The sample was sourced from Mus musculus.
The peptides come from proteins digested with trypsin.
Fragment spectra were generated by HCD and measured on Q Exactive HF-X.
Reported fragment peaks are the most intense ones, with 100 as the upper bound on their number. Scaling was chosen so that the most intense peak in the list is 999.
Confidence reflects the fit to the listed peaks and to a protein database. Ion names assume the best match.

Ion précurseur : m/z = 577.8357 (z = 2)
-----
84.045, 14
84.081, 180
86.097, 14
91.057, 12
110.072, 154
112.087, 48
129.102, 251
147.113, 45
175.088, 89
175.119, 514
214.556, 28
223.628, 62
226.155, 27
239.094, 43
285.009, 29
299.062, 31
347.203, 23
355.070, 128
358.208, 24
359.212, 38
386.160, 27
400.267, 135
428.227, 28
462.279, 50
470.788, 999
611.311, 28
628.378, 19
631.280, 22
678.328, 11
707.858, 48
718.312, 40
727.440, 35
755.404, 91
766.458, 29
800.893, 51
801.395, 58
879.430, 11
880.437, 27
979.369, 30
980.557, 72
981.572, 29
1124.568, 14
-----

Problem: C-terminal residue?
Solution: It is arginine (R).

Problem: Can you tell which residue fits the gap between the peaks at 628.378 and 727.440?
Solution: gap=99.062; residue=valine (V); residue mass=99.068

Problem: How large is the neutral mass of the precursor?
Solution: 1153.657 Da, the result of (m/z minus 1.00728) times 2.

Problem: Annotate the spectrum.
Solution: 175.119 -> y(1) +R | 400.267 -> y(3) +PK | 628.378 -> y(5) +VE | 727.440 -> y(6) +V | 470.788 -> y(8) 2+ +GR | 428.227 -> b(4) | 755.404 -> b(7) +VVE | 980.557 -> b(9) +PK | 462.279 -> y(8)-NH3 2+ | 226.155 -> internal-PK | 84.045 -> imm E-H2O | 84.081 -> imm K-NH3 | 112.087 -> imm R-NH3

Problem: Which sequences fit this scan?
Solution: VDGRVVEPKR
Conf.: 95%

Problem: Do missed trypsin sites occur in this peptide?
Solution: Yes; the enzyme missed 2, after R4 and K9.